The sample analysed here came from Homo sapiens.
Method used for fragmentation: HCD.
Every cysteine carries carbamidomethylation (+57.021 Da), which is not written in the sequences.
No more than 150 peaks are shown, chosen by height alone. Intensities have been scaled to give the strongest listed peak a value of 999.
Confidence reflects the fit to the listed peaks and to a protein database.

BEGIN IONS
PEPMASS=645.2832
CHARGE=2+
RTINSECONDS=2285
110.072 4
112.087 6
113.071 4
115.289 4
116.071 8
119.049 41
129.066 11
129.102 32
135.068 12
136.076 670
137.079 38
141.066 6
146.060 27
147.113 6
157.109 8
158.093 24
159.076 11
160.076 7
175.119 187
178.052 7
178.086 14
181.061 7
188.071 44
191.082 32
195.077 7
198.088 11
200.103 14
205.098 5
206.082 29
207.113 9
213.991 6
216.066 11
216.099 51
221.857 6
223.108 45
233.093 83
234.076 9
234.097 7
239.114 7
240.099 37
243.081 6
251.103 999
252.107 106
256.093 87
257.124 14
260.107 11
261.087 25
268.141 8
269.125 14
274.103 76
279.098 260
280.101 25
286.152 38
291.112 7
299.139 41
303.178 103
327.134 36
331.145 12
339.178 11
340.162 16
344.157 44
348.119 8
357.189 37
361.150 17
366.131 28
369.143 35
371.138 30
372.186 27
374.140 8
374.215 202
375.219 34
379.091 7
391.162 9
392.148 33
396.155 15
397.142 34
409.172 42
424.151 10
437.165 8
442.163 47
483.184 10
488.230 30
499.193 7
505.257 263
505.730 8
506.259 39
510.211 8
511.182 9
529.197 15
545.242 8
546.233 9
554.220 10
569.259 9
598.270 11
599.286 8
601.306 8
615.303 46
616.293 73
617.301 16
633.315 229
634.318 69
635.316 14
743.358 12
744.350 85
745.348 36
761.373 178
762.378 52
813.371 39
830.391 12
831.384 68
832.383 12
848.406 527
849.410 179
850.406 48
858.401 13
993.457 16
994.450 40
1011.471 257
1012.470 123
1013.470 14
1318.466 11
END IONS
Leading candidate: DYYSQQMAQR, probability 0.99
PTMs: none
Calculated monoisotopic mass: 1288.5506 Da
Precursor error: +0.9 ppm
Protein: Guanylate-binding protein 6 (GBP6, Q6ZN66)
Protein's organism: Homo sapiens
Residues whose order the peaks leave open: D1-Y2
Fragment matches:
251.103 → a2
136.076 → imm Y
848.406 → y7
505.257 → y4
279.098 → b2
1011.471 → y8
633.315 → y5
374.215 → y3
175.119 → y1
849.410 → y7 iso1
761.373 → y6
1012.470 → y8 iso1
252.107 → a2 iso1
303.178 → y2
744.350 → y6-NH3
616.293 → y5-NH3
634.318 → y5 iso1
831.384 → y7-NH3
762.378 → y6 iso1
216.099 → SQ internal
850.406 → y7 iso2
442.163 → b3
344.157 → SQQ internal
299.139 → YY-CO internal
994.450 → y8-NH3
506.259 → y4 iso1
286.152 → y2-NH3
137.079 → imm Y iso1
357.189 → y3-NH3
327.134 → YY internal
745.348 → y6-NH3 iso1
375.219 → y3 iso1
488.230 → y4-NH3
280.101 → b2 iso1
261.087 → b2-H2O
158.093 → y1-NH3
993.457 → y8-H2O
617.301 → y5-NH3 iso1
529.197 → b4
200.103 → AQ internal
257.124 → QQ internal
635.316 → y5 iso2
1013.470 → y8 iso2
830.391 → y7-H2O
331.145 → QMA internal
832.383 → y7-NH3 iso1
198.088 → SQ-H2O internal
260.107 → QM internal
424.151 → b3-H2O
511.182 → b4-H2O
157.109 → y1-H2O
112.087 → imm R-NH3